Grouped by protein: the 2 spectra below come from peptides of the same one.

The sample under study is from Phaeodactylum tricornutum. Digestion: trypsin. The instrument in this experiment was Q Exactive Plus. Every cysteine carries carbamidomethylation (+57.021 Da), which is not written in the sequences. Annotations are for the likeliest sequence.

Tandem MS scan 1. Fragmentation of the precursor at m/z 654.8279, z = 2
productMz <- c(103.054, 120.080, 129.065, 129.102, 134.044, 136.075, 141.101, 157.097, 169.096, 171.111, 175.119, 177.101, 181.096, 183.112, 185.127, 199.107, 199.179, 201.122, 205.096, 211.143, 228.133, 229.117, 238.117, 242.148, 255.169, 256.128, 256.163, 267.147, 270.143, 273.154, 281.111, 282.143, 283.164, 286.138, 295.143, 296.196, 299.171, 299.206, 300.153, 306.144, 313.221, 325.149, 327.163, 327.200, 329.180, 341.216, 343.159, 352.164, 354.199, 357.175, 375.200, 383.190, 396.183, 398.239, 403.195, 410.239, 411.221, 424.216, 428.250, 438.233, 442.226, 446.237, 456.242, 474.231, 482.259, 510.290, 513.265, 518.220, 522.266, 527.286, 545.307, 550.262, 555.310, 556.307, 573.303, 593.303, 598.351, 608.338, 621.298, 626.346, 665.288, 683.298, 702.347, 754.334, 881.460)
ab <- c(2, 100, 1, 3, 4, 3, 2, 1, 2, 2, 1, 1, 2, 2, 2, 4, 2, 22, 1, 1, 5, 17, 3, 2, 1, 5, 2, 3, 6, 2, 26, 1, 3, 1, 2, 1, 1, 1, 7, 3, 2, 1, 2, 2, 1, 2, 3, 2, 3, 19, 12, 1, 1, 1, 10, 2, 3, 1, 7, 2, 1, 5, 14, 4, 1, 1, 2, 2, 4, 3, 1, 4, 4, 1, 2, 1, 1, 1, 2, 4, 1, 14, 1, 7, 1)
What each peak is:
ion	m/z
imm. F	120.080
y2	281.111
a2	201.122
b4	357.175
b2	229.117
b5	456.242
y6	683.298
internal-PTGF	403.195
b3	300.153
a5	428.250
y7	754.334
internal-APT	270.143
internal-PTG	256.128
internal-AGV	228.133
internal-PT	199.107
b6	555.310
b7	626.346
y1	134.044
internal-PTGFF	550.262
internal-PTG-H2O	238.117
internal-FF-CO	267.147
internal-GV-CO	129.102
internal-TGF	306.144
internal-GVV	256.163
internal-VA	171.111
internal-AGVV	327.200
internal-LAG	242.148
internal-PT-H2O	181.096
internal-FF	295.143
internal-GFF	352.164
internal-LA	185.127
internal-AP	169.096
internal-AP-CO	141.101
internal-LAGV	341.216
internal-APTG	327.163
b5-H2O	438.233
internal-GF	205.096
a7	598.351
b7-H2O	608.338
internal-GF-CO	177.101
internal-GV	157.097
a4	329.180
y6-H2O	665.288
b10	881.460
internal-AG	129.065
b3-H2O	282.143
Rank 1: DLAGVVAPTGFFD (confidence 99%)

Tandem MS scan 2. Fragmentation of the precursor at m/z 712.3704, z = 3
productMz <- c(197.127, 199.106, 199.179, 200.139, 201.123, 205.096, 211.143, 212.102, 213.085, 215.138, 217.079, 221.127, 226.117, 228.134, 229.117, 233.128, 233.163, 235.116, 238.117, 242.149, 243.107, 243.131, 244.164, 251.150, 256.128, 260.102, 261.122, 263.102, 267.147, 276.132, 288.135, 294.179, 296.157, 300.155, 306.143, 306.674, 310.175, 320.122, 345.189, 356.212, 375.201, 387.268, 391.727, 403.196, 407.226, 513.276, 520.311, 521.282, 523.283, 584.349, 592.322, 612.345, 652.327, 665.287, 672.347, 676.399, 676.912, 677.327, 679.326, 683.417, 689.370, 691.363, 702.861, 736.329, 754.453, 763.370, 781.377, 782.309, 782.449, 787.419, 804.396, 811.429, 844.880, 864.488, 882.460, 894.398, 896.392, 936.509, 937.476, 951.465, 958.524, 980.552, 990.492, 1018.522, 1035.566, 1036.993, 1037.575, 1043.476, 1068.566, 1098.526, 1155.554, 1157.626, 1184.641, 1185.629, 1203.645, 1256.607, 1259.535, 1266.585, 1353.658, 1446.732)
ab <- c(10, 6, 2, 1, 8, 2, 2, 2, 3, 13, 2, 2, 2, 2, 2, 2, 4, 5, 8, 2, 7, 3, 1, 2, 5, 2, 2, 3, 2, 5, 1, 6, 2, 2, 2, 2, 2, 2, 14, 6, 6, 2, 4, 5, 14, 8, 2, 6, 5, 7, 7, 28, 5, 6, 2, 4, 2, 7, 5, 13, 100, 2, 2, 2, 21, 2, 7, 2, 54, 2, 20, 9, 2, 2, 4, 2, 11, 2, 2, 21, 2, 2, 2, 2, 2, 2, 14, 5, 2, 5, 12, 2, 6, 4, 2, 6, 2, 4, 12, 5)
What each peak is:
ion	m/z
y7	689.370
b8	782.449
b6	612.345
a8	754.453
y9	951.465
y8	804.396
y7++	345.189
b11	1037.575
y11	1155.554
y13	1353.658
b5	513.276
internal-DL-CO	201.123
internal-PTG-H2O	238.117
a6	584.349
y13++	677.327
y6	592.322
b7++	356.212
y12	1256.607
internal-PTGFFD	665.287
internal-PT	199.106
y5	521.282
b12	1184.641
internal-PTG	256.128
b14	1446.732
y10	1098.526
internal-PTGF	403.196
internal-AGF	276.132
b8++	391.727
internal-DP	213.085
internal-FD	263.102
internal-DLA	300.155
internal-DL	229.117
internal-LAG	242.149
internal-TGF	306.143
internal-PAG	226.117
internal-GF	205.096
b10	980.552
y7-NH3	672.347
internal-AGV	228.134
b6++	306.674
internal-TGF-H2O	288.135
Rank 1: RDLAGVVAPTGFFDPAGFAAR (confidence 99%)

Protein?
Protein fucoxanthin chlorophyll a/c protein (Lhcx2, B7FR60).

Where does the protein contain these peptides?
RDLAGVVAPTGFFDPAGFAAR (28-48), DLAGVVAPTGFFD (29-41).

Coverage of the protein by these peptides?
They account for 21 of the protein's 203 residues (10%).